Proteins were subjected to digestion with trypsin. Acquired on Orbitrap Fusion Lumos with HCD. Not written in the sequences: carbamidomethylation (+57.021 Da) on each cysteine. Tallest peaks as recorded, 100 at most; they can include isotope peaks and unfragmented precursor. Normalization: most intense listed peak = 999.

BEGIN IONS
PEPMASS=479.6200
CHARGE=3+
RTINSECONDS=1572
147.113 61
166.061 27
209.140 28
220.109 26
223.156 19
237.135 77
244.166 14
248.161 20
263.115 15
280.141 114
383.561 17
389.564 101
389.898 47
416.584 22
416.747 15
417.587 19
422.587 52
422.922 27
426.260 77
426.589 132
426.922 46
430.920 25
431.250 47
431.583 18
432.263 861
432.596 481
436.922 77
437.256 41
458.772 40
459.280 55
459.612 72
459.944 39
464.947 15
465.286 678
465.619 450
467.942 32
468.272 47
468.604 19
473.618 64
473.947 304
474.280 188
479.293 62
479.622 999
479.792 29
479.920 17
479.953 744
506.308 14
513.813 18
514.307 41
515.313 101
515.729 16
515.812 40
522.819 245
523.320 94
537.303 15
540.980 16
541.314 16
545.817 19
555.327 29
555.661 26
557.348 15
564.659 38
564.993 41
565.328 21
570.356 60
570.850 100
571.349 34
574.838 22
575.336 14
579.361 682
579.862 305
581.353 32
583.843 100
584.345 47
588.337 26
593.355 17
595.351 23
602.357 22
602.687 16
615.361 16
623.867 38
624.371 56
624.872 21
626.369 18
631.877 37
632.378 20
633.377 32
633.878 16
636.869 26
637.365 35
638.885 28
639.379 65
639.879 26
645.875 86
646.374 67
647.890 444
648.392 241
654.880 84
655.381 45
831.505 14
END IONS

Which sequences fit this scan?
(+43.01)-VHIGRLTRNVTK
Certainty: 0.85

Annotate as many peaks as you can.
  147.113 y1+
  248.161 y2+
  280.141 b2+
  432.263 y11+++
  432.596 y11+++ isotope
  473.618 precursor-H2O+++
  473.947 precursor-NH3+++
  474.280 precursor-NH3+++ isotope
  479.622 precursor+++
  479.953 precursor+++ isotope
  513.813 y9-H2O++
  514.307 y9-NH3++
  522.819 y9++
  523.320 y9++ isotope
  537.303 b9-NH3++
  545.817 b9++
  570.356 y10-H2O++
  570.850 y10-NH3++
  571.349 y10-NH3++ isotope
  579.361 y10++
  579.862 y10++ isotope
  588.337 b5-H2O+
  595.351 b10++
  636.869 b11-H2O++
  637.365 b11-NH3++
  638.885 y11-H2O++
  639.379 y11-NH3++
  639.879 y11-NH3++ isotope
  645.875 b11++
  646.374 b11++ isotope
  647.890 y11++
  648.392 y11++ isotope
  831.505 y7+